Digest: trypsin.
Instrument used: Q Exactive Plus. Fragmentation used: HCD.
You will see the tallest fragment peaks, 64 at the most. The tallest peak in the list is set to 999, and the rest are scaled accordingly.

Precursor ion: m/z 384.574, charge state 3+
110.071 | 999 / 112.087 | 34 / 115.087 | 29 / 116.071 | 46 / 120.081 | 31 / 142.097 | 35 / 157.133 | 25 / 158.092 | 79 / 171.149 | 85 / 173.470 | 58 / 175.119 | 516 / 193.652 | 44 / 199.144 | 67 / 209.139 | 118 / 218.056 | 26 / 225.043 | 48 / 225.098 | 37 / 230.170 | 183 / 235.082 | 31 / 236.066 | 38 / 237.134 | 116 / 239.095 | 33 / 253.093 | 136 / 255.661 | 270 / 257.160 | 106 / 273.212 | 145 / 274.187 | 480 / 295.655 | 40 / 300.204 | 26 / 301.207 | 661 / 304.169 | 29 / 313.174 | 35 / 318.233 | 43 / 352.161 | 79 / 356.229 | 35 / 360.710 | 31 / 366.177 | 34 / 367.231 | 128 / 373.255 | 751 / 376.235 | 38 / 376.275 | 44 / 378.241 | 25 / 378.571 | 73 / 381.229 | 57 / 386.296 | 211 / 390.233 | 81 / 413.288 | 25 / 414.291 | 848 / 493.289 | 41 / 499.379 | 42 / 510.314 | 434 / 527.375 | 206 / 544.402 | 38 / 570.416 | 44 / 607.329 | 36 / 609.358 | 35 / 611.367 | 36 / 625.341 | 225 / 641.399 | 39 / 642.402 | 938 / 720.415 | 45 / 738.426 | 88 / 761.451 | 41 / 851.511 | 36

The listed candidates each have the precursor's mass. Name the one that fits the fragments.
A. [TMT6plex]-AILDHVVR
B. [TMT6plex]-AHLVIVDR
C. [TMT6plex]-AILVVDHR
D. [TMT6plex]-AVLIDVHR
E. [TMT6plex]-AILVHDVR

Candidate A. Matched fragment ions of the b and y series: 14 for A, 3 for B, 8 for C, 3 for D and 9 for E.

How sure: confident, 99%
Interpreted peaks: 110.071 [H immonium], 112.087 [R-NH3 immonium], 158.092 [y1-NH3], 171.149 [internal-VV-CO], 175.119 [y1], 199.144 [internal-VV], 209.139 [internal-HV-CO], 225.098 [internal-DH-CO], 230.170 [tag ion], 237.134 [internal-HV], 253.093 [internal-DH], 255.661 [y4^2], 257.160 [y2-NH3], 273.212 [a1], 274.187 [y2], 301.207 [b1], 304.169 [y5-H2O^2], 313.174 [y5^2], 352.161 [internal-DHV], 356.229 [y3-NH3], 360.710 [y6-H2O^2], 366.177 [internal-LDH], 373.255 [y3], 378.571 [precursor-H2O^3], 381.229 [b5-H2O^2], 386.296 [a2], 390.233 [b5^2], 414.291 [b2], 493.289 [y4-NH3], 499.379 [a3], 510.314 [y4], 527.375 [b3], 607.329 [y5-H2O], 625.341 [y5], 642.402 [b4], 720.415 [y6-H2O], 738.426 [y6], 761.451 [b5-H2O], 851.511 [y7]